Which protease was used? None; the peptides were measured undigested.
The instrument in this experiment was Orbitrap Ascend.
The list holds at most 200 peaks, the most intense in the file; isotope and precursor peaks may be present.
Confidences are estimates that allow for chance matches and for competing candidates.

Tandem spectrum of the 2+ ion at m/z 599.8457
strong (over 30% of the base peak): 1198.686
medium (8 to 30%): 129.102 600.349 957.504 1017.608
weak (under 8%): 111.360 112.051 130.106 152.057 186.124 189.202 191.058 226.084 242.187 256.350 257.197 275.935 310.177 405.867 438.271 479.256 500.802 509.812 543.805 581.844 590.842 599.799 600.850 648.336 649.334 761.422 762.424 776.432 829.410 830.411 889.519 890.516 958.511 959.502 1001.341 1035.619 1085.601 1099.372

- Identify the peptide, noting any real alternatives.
  IKKEFDKKY
Assignment confidence: firm
Not ruled out: none

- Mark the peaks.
  242.187 is b2, 310.177 is y2, 438.271 is y3, 479.256 is y7++, 590.842 is p-H2O++, 761.422 is b6, 762.424 is b6 iso1, 829.410 is y6, 830.411 is y6 iso1, 889.519 is b7, 890.516 is b7 iso1, 957.504 is y7, 958.511 is y7 iso1, 1017.608 is b8, 1085.601 is y8, 1198.686 is p